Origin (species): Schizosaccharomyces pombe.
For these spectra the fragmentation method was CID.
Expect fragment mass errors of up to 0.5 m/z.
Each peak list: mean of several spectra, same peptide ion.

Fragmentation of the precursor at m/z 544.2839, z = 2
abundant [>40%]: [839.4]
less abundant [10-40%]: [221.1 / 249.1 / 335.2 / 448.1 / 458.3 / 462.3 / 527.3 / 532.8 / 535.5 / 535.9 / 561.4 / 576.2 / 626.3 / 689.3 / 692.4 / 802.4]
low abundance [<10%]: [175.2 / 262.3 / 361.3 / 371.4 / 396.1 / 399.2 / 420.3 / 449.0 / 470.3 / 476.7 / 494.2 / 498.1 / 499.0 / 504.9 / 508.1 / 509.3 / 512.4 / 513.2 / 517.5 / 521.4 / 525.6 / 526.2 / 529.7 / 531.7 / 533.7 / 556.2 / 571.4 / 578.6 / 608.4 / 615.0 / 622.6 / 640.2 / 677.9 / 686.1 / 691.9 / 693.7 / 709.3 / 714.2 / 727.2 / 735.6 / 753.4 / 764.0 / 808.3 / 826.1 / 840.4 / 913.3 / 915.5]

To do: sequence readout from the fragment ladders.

The precursor appears at m/z 544.2839 with charge 2+; its neutral mass is 1086.553 Da.

y ladder from the C-terminus, baseline water + proton = 19.018:
y1 175.2: +156.2 = R
y2 262.3: +87.1 = S
y3 361.3: +99.0 = V
y4 462.3: +101.0 = T
y5 561.4: +99.1 = V
y6 692.4: +131.0 = M
y7 839.4: +147.0 = F
Mass difference, last y ion to MH+: 248.2 = a gap that could be F + T, or M(+15.99) + T

b series, N-terminal end first, starting from the mass of a proton (1.007):
b2 249.1: +248.1 = a gap that could be F + T, or M(+15.99) + T
b4 527.3: +278.2 = a gap that could be D + Y, or F + M, or M + M(+15.99)
b5 626.3: +99.0 = V

Partial sequence: <248.1>FMVTVSR.

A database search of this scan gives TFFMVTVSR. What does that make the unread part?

TF weighs 248.116, for the gap of 248.1.
The peptide's calculated mass is 1086.553 Da.

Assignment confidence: confident
Assigned peaks: y1 = 175.2, y2 = 262.3, y3 = 361.3, y4 = 462.3, y5 = 561.4, y6 = 692.4, y7 = 839.4, b2 = 249.1, b4 = 527.3, b5 = 626.3, b5-18 = 608.4, b6-18 = 709.3, a2 = 221.1, precursor-18^2+ = 535.5, y7 isotope = 840.4